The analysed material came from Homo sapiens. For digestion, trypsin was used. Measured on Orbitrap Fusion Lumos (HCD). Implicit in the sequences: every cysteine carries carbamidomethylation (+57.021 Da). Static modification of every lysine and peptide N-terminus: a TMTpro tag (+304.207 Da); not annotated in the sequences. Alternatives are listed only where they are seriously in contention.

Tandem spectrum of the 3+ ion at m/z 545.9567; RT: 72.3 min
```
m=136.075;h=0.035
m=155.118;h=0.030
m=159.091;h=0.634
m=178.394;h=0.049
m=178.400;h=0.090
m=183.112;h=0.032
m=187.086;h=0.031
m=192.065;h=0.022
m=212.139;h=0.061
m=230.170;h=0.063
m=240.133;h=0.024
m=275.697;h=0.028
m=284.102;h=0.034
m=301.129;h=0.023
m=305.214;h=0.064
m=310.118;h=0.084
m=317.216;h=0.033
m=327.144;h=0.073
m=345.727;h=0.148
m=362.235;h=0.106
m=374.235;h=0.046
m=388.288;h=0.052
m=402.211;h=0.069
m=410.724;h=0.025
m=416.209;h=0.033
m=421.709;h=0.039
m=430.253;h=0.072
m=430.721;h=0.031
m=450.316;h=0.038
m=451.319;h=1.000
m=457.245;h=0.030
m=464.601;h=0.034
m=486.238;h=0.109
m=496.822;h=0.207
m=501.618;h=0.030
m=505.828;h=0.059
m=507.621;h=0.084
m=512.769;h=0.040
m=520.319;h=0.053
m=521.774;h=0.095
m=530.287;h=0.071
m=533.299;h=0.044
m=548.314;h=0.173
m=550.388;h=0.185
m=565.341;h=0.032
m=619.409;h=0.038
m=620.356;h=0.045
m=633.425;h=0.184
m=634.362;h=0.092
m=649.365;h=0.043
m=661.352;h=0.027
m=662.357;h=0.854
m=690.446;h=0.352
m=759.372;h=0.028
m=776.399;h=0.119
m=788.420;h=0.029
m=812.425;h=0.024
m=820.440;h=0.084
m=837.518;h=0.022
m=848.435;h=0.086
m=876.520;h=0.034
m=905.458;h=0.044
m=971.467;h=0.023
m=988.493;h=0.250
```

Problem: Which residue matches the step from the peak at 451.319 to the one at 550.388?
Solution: Observed difference: 99.069. Matching residue: valine (V). Residue mass: 99.068.

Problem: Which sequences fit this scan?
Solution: GWNWGT[Phospho]VK, confident, 99%

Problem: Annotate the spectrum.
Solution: 451.319 y1; 550.388 y2; 275.697 y2++; 788.420 y4; 362.235 b1; 548.314 b2; 662.357 b3; 848.435 b4; 905.458 b5; 633.425 y3-H3PO4; 317.216 y3-H3PO4++; 690.446 y4-H3PO4; 345.727 y4-H3PO4++; 876.520 y5-H3PO4; 988.493 b6-H3PO4; 520.319 a2; 634.362 a3; 820.440 a4; 301.129 internal WN; 159.091 W immonium; 305.214 cleaved tag

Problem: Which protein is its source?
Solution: FACT complex subunit SSRP1 (SSRP1, Q08945), residues 106 to 113.

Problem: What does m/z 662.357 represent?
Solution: m/z 662.357 is identified as b3, representing the first 3 residues (GWN), charge 1+.

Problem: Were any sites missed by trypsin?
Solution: None.